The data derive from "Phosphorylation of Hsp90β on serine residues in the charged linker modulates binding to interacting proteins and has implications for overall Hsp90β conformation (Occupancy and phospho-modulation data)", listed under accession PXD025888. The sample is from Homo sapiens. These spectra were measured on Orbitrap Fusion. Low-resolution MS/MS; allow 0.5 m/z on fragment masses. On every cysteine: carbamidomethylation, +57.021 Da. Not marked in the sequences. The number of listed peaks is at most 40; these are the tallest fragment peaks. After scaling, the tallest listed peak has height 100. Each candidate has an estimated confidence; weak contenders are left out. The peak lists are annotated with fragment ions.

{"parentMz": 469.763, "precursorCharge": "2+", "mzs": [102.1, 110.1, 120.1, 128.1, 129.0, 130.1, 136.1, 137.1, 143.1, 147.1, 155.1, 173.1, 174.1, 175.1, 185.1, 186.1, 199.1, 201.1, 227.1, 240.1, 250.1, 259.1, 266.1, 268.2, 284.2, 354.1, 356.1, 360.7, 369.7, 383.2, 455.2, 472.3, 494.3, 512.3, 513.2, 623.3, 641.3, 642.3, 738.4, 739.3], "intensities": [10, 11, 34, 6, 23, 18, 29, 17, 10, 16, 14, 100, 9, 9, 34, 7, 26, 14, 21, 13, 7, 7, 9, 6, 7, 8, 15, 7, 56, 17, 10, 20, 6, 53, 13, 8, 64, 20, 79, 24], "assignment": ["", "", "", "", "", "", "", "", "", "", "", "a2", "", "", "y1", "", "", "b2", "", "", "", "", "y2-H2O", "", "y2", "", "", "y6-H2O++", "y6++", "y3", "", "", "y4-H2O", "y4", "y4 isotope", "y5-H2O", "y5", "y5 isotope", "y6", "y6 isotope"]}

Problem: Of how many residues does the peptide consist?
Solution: The peptide has 8 residues.

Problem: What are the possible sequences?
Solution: SLPEEVVR(+10)
P(correct): 99%

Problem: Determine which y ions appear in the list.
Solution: y1, y2, y3, y4, y5 and y6.

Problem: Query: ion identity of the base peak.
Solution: That peak, m/z 173.1, is a2: the first 2 residues (SL), charge 1+, minus CO.

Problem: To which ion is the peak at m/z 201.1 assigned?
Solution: The ion b2 accounts for m/z 201.1: the first 2 residues (SL), charge 1+.